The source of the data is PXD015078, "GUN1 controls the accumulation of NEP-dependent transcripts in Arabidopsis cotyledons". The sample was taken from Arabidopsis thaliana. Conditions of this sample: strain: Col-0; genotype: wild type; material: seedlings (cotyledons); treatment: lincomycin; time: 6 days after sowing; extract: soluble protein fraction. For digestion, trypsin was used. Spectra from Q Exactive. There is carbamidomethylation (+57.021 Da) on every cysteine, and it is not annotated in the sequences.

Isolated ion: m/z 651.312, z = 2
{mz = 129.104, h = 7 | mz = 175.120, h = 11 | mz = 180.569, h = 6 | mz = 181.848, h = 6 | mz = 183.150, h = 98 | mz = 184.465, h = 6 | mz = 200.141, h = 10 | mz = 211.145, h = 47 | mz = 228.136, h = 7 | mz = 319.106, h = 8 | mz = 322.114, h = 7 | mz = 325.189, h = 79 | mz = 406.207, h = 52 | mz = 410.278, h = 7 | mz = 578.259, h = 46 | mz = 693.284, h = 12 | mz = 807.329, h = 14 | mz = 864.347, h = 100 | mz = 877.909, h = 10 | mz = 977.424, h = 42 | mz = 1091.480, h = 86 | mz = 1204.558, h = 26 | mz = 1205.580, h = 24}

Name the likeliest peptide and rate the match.
  PLNLGNDGDGSSR, probability 99%

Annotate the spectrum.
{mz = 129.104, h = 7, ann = ? | mz = 175.120, h = 11, ann = y(1) | mz = 180.569, h = 6, ann = ? | mz = 181.848, h = 6, ann = ? | mz = 183.150, h = 98, ann = a(2) | mz = 184.465, h = 6, ann = ? | mz = 200.141, h = 10, ann = LN-CO internal | mz = 211.145, h = 47, ann = b(2) | mz = 228.136, h = 7, ann = LN internal | mz = 319.106, h = 8, ann = ? | mz = 322.114, h = 7, ann = ? | mz = 325.189, h = 79, ann = b(3) | mz = 406.207, h = 52, ann = y(4) | mz = 410.278, h = 7, ann = ? | mz = 578.259, h = 46, ann = y(6) | mz = 693.284, h = 12, ann = y(7) | mz = 807.329, h = 14, ann = y(8) | mz = 864.347, h = 100, ann = y(9) | mz = 877.909, h = 10, ann = ? | mz = 977.424, h = 42, ann = y(10) | mz = 1091.480, h = 86, ann = y(11) | mz = 1204.558, h = 26, ann = y(12) | mz = 1205.580, h = 24, ann = ?}

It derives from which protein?
glucose-6-phosphate 1-epimerase (At3g01590, Q9SS96), residues 2 to 14 (other genes whose proteins hold it: 1).

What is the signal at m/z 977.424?
m/z 977.424 corresponds to y(10), i.e. the last 10 residues (LGNDGDGSSR), charge 1+.